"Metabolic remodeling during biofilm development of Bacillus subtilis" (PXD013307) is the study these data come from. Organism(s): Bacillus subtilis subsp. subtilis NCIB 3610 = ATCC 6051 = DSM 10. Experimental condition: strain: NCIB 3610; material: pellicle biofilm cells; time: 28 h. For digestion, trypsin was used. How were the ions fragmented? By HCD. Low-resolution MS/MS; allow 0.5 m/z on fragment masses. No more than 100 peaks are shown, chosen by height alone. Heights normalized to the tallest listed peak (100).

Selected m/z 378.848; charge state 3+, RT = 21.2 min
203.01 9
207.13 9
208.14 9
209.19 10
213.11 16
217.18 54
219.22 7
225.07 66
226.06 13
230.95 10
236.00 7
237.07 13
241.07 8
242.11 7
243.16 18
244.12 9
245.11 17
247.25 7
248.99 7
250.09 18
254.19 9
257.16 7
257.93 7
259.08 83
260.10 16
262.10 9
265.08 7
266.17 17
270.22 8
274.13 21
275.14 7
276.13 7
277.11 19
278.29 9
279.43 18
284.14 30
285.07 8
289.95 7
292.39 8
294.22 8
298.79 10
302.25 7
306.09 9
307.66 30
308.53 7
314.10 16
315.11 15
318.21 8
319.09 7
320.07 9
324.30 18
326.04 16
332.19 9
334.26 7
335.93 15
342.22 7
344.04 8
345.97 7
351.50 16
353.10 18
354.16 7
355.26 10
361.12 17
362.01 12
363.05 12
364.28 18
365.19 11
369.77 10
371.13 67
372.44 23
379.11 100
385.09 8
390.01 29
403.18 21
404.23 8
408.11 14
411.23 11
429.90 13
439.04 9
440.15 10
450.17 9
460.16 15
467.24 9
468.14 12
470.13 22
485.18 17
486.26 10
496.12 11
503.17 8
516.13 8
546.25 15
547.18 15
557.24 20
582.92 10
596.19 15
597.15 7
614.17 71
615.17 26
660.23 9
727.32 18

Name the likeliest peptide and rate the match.
EM[+15.9949]MLGSVSHK 98%

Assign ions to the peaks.
248.99 a2, 277.11 b2, 284.14 y2, 307.66 y6++, 364.28 y7++, 371.13 y3, 390.01 b3-H2O, 408.11 b3, 429.90 y8++, 470.13 y4, 503.17 y9++ or b4-H2O, 557.24 y5, 614.17 y6, 615.17 y6 13C, 727.32 y7

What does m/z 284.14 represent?
The peak at m/z 284.14 comes from y2, that is, the last 2 residues (HK), charge 1+.

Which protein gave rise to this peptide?
Universal stress protein YxiE (yxiE, P42297), residues 126 to 135.